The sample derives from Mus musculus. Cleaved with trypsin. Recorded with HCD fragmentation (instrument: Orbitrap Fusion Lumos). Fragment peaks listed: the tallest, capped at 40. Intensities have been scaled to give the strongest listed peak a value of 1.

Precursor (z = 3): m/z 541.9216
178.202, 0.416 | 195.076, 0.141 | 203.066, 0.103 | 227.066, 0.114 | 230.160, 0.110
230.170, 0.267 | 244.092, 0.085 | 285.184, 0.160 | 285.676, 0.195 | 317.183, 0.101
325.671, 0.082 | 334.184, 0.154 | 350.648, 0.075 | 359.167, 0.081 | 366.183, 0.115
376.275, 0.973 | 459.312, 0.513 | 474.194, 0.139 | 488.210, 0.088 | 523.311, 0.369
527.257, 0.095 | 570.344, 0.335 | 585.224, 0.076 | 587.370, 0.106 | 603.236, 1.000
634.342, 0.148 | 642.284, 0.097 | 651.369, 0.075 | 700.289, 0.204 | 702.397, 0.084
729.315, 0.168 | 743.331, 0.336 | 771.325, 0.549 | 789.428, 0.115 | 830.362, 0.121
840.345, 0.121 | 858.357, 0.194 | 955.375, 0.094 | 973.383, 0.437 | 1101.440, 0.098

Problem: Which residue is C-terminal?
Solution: K, that is, lysine.

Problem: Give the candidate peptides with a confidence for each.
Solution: [+42.0106]-SDSRDPASDQM[+15.9949]K[+229.1629] - almost certain, 99%

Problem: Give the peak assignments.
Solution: {"376.275": "y(1)", "523.311": "y(2)", "651.369": "y(3)", "488.210": "b(4)", "603.236": "b(5)", "700.289": "b(6)", "350.648": "b(6)++", "771.325": "b(7)", "858.357": "b(8)", "973.383": "b(9)", "1101.440": "b(10)", "459.312": "y(2)-CH4SO", "587.370": "y(3)-CH4SO", "634.342": "y(3)-NH3", "702.397": "y(4)-CH4SO", "789.428": "y(5)-CH4SO", "227.066": "b(2)-H2O", "585.224": "b(5)-H2O", "840.345": "b(8)-H2O", "955.375": "b(9)-H2O", "743.331": "a(7)", "830.362": "a(8)", "203.066": "int DS", "244.092": "int DQ", "359.167": "int DSR", "474.194": "int DSRD", "230.170": "cleaved tag"}

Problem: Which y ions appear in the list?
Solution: y1, y2 and y3.